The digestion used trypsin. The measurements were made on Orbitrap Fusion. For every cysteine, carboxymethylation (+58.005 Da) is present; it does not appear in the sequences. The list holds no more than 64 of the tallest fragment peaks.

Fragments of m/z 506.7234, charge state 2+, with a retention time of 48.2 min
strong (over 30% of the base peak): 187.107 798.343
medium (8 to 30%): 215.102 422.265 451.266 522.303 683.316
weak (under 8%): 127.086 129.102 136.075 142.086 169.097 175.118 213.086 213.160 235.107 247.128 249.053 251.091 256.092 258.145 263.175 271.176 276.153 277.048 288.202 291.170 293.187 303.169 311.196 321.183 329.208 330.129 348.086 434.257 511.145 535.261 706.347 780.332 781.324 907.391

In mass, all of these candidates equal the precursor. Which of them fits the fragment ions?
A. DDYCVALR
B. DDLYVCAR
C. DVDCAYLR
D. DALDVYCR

C. Ion types: b and y; matched: 2 for A, 1 for B, 8 for C and 1 for D.

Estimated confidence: near certain, 99%
Labelled peaks:
187.107: a2
798.343: y6
683.316: y5
215.102: b2
522.303: y4
451.266: y3
175.118: y1
330.129: b3
348.086: internal-DCA
249.053: internal-DC-CO
780.332: y6-H2O
288.202: y2
781.324: y6-NH3
277.048: internal-DC
271.176: y2-NH3
235.107: internal-AY
136.075: immonium Y
511.145: internal-DCAY